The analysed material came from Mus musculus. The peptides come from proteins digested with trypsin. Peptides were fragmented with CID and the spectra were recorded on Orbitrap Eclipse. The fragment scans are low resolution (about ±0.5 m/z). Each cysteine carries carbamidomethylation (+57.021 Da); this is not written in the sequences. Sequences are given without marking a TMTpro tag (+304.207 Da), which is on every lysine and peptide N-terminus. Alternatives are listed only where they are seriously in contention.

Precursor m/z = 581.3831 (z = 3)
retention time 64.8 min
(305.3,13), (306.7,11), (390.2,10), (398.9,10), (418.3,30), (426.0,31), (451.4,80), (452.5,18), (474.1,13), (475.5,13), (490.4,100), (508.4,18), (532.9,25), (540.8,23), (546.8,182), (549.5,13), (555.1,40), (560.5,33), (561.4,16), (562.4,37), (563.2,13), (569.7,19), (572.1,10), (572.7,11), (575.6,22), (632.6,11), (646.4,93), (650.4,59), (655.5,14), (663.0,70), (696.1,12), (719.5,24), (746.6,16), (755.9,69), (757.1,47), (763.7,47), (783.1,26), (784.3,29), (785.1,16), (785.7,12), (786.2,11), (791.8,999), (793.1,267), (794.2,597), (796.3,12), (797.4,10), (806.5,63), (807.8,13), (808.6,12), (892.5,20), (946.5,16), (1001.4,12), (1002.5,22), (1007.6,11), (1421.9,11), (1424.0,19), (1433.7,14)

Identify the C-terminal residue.
Lysine, K.

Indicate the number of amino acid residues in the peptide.
Its length is 7 residues.

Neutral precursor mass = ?
By the relation M = (m/z − 1.00728) × 3, M is 1741.127 Da.

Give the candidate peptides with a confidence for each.
1. LKELAQK: confident

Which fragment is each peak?
b1 at 418.3, b2^2 at 426.0, y1 at 451.4, y1 iso1 at 452.5, b3^2 at 490.4, b4^2 at 546.8, y2-NH3 at 562.4, y2-NH3 iso1 at 563.2, parent-H2O^3 at 575.6, b6^2 at 646.4, y3 at 650.4, y6^2 at 663.0, y4 at 763.7, y5 at 892.5

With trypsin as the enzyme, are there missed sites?
The number of missed sites is 1: after K2.

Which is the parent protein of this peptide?
Sperm-associated antigen 7 (Spag7, Q7TNE3), residues 138 to 144.

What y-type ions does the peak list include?
y1, y3, y4, y5 and y6.

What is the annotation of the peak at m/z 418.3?
m/z: 418.3 | Ion: b1 | Description: the first residue (L), charge 1+